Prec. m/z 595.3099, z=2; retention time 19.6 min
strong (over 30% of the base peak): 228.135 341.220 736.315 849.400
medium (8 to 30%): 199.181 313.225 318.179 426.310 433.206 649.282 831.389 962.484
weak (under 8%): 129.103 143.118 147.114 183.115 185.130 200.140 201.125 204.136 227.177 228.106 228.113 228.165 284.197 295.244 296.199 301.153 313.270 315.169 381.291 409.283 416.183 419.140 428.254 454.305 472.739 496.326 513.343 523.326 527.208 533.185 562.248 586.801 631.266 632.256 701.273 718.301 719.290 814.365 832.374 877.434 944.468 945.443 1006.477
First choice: GGLILSSEDNGK 0.99
Modified residues: none | Precursor error: +5.6 ppm | Share of listed intensity explained: 92% | Bonds covered: 9 of 11 | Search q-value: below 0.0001 | Protein: Serine hydroxymethyltransferase (glyA, A0A4P6HII6) | Position in protein: 233-244 | Measured neutral mass: 1188.605 Da
Interpreted peaks:
y1 147.11
y2 204.14
y3 318.18
y4 433.21
y5 562.25
y6 649.28
y7 736.32
y8 849.40
y9 962.48
b3 228.14
b4 341.22
b5 454.31
y1-H2O 129.10
y3-NH3 301.15
y4-NH3 416.18
y6-H2O 631.27
y6-NH3 632.26
y7-H2O 718.30
y7-NH3 719.29
y8-H2O 831.39
y8-NH3 832.37
y9-H2O 944.47
y9-H2O^2+ 472.74
b6-H2O 523.33
a3 200.14
a4 313.23
a5 426.31
parent-NH3^2+ 586.80
LS-H2O internal 183.12
LI-CO internal 199.18
LS internal 201.13
LI internal 227.18
GLI internal 284.20
SSED internal 419.14

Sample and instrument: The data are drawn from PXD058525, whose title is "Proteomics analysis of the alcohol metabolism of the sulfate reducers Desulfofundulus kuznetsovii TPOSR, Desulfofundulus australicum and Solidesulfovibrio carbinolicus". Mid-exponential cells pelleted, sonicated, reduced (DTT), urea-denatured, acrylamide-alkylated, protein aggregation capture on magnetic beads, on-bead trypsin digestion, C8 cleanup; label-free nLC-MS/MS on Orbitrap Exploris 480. Cleavage enzyme: trypsin. Instrument: Orbitrap Exploris 480 (fragmentation by HCD).